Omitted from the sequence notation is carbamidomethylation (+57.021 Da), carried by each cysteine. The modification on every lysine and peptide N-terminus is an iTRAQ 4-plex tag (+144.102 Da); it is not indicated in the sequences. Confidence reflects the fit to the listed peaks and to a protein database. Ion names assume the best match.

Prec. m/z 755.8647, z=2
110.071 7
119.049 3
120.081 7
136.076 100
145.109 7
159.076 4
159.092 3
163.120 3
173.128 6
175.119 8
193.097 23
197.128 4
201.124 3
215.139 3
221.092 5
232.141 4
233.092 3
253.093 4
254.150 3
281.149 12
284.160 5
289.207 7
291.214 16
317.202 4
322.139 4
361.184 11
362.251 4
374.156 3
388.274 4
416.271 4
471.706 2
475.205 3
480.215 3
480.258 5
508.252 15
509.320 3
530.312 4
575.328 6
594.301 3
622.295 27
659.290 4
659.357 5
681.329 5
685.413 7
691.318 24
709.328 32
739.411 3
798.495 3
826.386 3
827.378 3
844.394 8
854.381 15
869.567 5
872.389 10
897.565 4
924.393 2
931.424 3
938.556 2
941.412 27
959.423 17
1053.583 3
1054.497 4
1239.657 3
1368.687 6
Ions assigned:
y2: 281.149
b1: 232.141
b2: 361.184
b3: 508.252
b4: 622.295
b5: 709.328
b6: 872.389
b7: 959.423
b5-H2O: 691.318
b6-H2O: 854.381
b7-H2O: 941.412
b8-H2O: 1054.497
a3: 480.258
a4: 594.301
a5: 681.329
a6: 844.394
a7: 931.424
int. TG: 159.076
int. SL-CO: 173.128
int. GY-CO: 193.097
int. LT-H2O: 197.128
int. SL: 201.124
int. LT: 215.139
int. GY: 221.092
int. TGY: 322.139
imm. F: 120.081
imm. Y: 136.076
tag ion: 145.109
Candidate peptides:
1) SEFNSYSLTGYV (0.99)
PTMs: only the fixed ones; Precursor error: +2.6 ppm; Intensity explained: 71%; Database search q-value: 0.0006; Protein: Claudin-2 (Cldn2, O88552); Location: 219-230; Observed mass: 1509.715 Da; Order taken from the database: L8-G10, Y11-V12

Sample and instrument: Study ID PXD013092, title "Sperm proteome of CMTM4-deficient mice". The sample was obtained from Mus musculus. Recorded for this sample: material: sperm; itraq mix: Cmtm4 knockout and wild type. Proteolytic enzyme: trypsin. MS instrument: Q Exactive.